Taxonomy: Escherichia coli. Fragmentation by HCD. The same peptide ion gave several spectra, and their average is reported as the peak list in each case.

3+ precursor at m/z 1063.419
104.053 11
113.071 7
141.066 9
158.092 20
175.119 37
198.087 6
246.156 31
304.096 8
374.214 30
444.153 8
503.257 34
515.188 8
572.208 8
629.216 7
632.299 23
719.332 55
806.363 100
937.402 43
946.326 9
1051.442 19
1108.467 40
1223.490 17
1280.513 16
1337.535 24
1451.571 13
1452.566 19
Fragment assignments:
175.119: y1
246.156: y2
374.214: y3
503.257: y4
632.299: y5
719.332: y6
806.363: y7
937.402: y8
1051.442: y9
1108.467: y10
1223.490: y11
1280.513: y12
1337.535: y13
1451.571: y14
158.092: y1-17
629.216: b7-18
946.326: b10-18
304.096: int(GMD)
104.053: imm M
1452.566: y14 isotope
Match: N(deam)ASNDGSEGMLGAGTGMDANGGN(deam)GNMSSEEQAR
How sure: 0.45
Competing matches: NASNDGSEGMLGAGTGMDAN(deam)GGN(deam)GNMSSEEQAR [0.35]; NASN(deam)DGSEGMLGAGTGMDANGGN(deam)GNMSSEEQAR [0.10]
The site of the modification is ambiguous.
Taxon: Escherichia coli